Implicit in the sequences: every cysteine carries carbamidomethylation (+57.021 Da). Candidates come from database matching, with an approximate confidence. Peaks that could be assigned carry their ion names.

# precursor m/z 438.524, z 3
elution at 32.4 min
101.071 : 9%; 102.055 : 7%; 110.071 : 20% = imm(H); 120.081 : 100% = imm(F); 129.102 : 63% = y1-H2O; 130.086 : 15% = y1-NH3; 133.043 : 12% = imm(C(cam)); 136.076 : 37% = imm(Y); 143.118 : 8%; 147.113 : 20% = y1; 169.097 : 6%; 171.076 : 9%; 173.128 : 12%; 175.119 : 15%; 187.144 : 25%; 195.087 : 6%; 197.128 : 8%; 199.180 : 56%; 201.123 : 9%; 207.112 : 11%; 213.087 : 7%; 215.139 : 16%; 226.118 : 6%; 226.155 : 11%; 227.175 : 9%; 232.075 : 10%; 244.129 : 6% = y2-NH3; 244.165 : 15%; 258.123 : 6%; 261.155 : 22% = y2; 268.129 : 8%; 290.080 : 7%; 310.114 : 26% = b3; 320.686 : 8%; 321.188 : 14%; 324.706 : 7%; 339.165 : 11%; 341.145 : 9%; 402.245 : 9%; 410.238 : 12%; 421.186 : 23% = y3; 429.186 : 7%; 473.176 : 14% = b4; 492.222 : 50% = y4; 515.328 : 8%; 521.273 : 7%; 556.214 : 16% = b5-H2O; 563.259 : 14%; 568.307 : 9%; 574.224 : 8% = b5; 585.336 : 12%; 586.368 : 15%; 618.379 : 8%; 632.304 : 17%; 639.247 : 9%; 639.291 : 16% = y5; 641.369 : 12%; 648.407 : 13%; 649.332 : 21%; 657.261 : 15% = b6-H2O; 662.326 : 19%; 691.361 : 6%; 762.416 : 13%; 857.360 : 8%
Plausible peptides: {"DGHYTTFACNK": "very strong"}
Molecular formula: C56H80N16O19S
Calculated monoisotopic mass: 1312.5506 Da
Intensity explained: 46%
Bonds covered: 8 of 10
From protein: Ubiquitin carboxyl-terminal hydrolase 11 (USP11, P51784)
Observed mass: 1312.550 Da
Residues the ladder does not order: D1-H3

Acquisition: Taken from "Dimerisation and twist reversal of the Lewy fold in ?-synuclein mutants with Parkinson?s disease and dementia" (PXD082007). Sample species: Homo sapiens. Experimental condition: material: brain; extract: sarkosyl-insoluble fraction; clinical group: Parkinson's disease; method: label-free LC-MS/MS, Q Exactive Plus. Proteolysis was carried out with trypsin. The technique used to fragment the peptides was HCD.